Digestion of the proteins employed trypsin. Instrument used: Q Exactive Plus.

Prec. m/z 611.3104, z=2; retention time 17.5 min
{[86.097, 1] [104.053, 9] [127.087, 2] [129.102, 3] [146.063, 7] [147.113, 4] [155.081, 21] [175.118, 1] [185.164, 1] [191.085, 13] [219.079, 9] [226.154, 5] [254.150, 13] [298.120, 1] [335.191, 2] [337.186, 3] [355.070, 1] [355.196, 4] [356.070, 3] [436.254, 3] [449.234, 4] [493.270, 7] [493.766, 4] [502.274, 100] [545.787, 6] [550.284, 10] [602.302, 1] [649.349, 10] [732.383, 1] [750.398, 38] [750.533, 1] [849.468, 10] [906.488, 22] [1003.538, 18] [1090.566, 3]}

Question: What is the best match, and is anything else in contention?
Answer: MSPGVTVTNSTK
Confidence in the match: 99%

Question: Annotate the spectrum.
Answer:
  104.053 immonium M
  127.087 PG-CO internal
  129.102 y1-H2O
  147.113 y1
  155.081 PG internal
  191.085 a2
  219.079 b2
  254.150 PGV internal
  298.120 b3-H2O
  335.191 y3
  355.196 PGVT internal
  449.234 y4
  493.270 y10-H2O++
  493.766 y10-NH3++
  502.274 y10++
  545.787 y11++
  550.284 y5
  602.302 precursor-H2O++
  649.349 y6
  732.383 y7-H2O
  750.398 y7
  849.468 y8
  906.488 y9
  1003.538 y10
  1090.566 y11

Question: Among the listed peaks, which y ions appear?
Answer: y1, y3, y4, y5, y6, y7, y8, y9, y10 and y11.

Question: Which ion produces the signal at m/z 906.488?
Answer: m/z 906.488: y9, the last 9 residues (GVTVTNSTK), charge 1+.